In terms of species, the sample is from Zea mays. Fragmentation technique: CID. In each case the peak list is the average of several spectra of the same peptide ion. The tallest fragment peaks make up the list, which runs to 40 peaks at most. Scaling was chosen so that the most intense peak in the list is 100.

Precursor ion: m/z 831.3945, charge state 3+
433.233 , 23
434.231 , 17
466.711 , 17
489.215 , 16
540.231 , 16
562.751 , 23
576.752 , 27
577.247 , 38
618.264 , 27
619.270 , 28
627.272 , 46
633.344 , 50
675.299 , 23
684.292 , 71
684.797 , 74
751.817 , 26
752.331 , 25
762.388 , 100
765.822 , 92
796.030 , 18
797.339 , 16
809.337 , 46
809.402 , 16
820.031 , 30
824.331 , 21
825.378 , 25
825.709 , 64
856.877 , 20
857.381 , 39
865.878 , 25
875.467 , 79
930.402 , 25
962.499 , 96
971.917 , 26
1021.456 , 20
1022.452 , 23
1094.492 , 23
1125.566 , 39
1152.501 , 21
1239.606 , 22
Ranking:
1. HDVHLQSDGYTNYSLETVQTGK	firm, 99%
PTMs: none
Bond coverage: 11 of 21
Residues the ladder does not order: H1-H4, L5-D8, G9-Y10, T17-V18, T20-K22
Interpreted peaks: 433.233 = y4; 466.711 = b8(2+); 489.215 = b4; 576.752 = b10(2+); 577.247 = b10(2+) 13C; 618.264 = b11-18(2+); 627.272 = b11(2+); 633.344 = y6; 684.292 = b12(2+); 684.797 = b12(2+) 13C; 762.388 = y7; 765.822 = b13(2+); 809.337 = b14(2+); 825.378 = p-18(3+); 825.709 = p-17(3+); 856.877 = b15-18(2+); 857.381 = b15-18(2+) 13C; 865.878 = b15(2+); 875.467 = y8; 930.402 = b16(2+); 962.499 = y9; 971.917 = b17-18(2+); 1021.456 = b18-18(2+); 1094.492 = b19(2+); 1125.566 = y10; 1152.501 = b10; 1239.606 = y11